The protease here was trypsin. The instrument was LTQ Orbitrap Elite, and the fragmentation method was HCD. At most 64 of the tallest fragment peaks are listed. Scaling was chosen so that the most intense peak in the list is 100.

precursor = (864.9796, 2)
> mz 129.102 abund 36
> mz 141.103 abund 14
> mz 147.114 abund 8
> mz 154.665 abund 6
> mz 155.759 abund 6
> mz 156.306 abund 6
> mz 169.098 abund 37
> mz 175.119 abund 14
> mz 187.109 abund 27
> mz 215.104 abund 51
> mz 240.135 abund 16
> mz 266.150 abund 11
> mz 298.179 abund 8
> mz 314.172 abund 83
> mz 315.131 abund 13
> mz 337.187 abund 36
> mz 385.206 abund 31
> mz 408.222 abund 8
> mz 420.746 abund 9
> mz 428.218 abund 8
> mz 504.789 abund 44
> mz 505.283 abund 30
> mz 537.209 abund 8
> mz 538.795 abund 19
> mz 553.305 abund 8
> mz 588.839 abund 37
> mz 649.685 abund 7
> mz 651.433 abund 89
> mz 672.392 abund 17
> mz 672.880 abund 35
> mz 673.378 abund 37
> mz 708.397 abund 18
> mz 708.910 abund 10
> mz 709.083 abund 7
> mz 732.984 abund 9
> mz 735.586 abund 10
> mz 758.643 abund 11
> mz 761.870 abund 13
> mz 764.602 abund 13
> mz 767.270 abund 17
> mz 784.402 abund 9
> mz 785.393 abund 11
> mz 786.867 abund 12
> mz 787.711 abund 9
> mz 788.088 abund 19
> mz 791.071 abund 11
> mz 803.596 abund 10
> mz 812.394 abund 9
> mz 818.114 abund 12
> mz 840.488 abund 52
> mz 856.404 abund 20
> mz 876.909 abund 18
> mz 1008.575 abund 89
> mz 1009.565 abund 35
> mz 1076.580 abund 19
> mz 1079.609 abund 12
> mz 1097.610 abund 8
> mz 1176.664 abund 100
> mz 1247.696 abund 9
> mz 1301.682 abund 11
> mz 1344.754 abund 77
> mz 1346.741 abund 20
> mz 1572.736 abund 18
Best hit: DVVAPAPAPAPAPVVETK
Probability correct: 0.99
Modified residues: none; Molecular formula: C79H129N19O24; Theoretical neutral mass: 1727.9458 Da; Backbone bonds with an ion: 10 of 17; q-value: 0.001; Measured neutral mass: 1727.945 Da; Specificity: one end was not made by the enzyme; Stretches of unproven order: D1-V2, P9-A10, P11-A12, P13-T17
Explained peaks: 1176.66 y12, 1008.58 y10, 314.17 b3, 1344.75 y14, 840.49 y8, 215.10 b2, 504.79 y10++, 169.10 int(AP), 673.38 y14++ 13C, 588.84 y12++, 337.19 int(APAP), 129.10 y1-H2O, 672.88 y14++, 385.21 b4, 187.11 a2, 708.40 y15++, 672.39 y6, 240.14 int(APA), 141.10 int(AP-CO), 1079.61 y11, 266.15 int(PAP), 1247.70 y13, 553.31 b6, 147.11 y1